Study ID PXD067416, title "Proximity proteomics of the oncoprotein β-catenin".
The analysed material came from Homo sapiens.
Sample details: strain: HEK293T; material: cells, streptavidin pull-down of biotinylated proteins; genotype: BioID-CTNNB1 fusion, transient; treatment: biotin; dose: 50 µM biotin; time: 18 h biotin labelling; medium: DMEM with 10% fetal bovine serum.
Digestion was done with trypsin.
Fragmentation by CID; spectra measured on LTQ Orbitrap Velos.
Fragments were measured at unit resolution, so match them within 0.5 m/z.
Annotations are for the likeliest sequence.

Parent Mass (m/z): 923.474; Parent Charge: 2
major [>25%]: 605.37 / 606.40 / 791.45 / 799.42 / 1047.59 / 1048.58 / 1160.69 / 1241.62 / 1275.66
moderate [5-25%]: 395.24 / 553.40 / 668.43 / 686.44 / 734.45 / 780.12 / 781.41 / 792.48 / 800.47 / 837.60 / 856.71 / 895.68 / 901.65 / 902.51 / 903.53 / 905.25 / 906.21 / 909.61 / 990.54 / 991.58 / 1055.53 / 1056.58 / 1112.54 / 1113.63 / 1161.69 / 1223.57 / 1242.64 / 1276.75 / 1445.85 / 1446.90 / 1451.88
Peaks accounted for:
395.24  y3
605.37  y5
734.45  y6
791.45  y7
990.54  y9
1047.59  y10
1160.69  y11
1275.66  y12
1445.85  y14
780.12  y15 2+
837.60  y16 2+
686.44  b7
799.42  b8
1055.53  b11
1112.54  b12
1241.62  b13
1451.88  b15
902.51  y8-NH3
553.40  b6-H2O
668.43  b7-H2O
781.41  b8-H2O
1223.57  b13-H2O
606.40  y5 isotope
792.48  y7 isotope
800.47  b8 isotope
903.53  y8-NH3 isotope
991.58  y9 isotope
1048.58  y10 isotope
1056.58  b11 isotope
1161.69  y11 isotope
1242.64  b13 isotope
1276.75  y12 isotope
1446.90  y14 isotope
Proposed peptide: TADLGLDIGAQGEPLGYR (confidence 99%)
Calculated mass: 1844.9268 Da
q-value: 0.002
Specificity: one end was not made by the enzyme